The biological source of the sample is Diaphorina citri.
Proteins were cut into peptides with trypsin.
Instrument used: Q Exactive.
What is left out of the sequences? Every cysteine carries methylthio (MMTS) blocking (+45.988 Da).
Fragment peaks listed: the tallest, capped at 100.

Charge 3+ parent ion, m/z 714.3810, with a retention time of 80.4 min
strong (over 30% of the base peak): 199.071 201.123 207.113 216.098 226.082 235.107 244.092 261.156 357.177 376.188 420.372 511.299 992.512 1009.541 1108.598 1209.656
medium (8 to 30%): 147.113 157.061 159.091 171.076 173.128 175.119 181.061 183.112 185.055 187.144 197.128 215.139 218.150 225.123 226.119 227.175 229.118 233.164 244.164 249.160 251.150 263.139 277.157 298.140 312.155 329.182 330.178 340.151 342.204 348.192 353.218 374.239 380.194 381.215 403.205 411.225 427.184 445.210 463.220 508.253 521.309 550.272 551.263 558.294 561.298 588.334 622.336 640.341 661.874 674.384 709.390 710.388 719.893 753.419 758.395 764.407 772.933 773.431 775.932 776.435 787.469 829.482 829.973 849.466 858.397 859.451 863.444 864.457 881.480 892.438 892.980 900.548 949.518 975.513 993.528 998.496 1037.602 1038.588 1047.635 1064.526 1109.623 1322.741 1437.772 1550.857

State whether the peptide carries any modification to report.
None to report.

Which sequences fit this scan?
NELSFLDLTVQQLEHLNK
How sure: 99%

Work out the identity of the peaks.
147.113	y1
261.156	y2
374.239	y3
511.299	y4
640.341	y5
753.419	y6
881.480	y7
1009.541	y8
1108.598	y9
1209.656	y10
1322.741	y11
661.874	y11^2+
1437.772	y12
1550.857	y13
775.932	y13^2+
849.466	y14^2+
892.980	y15^2+
949.518	y16^2+
244.092	b2
357.177	b3
622.336	y5-H2O
864.457	y7-NH3
992.512	y8-NH3
710.388	y12-H2O^2+
226.082	b2-H2O
340.151	b3-NH3
427.184	b4-NH3
216.098	a2
329.182	a3
173.128	int LS-CO
183.112	int LS-H2O
187.144	int LT-CO
197.128	int LT-H2O
201.123	int LS
207.113	int SF-CO
215.139	int LT
229.118	int LD
235.107	int SF
251.150	int HL
330.178	int LSF-H2O
342.204	int LDL
348.192	int LSF
376.188	int FLD
380.194	int LEH
463.220	int SFLD
508.253	int QLEH
776.435	y13^2+ iso1

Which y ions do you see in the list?
y1, y2, y3, y4, y5, y6, y7, y8, y9, y10, y11, y12, y13, y14, y15 and y16.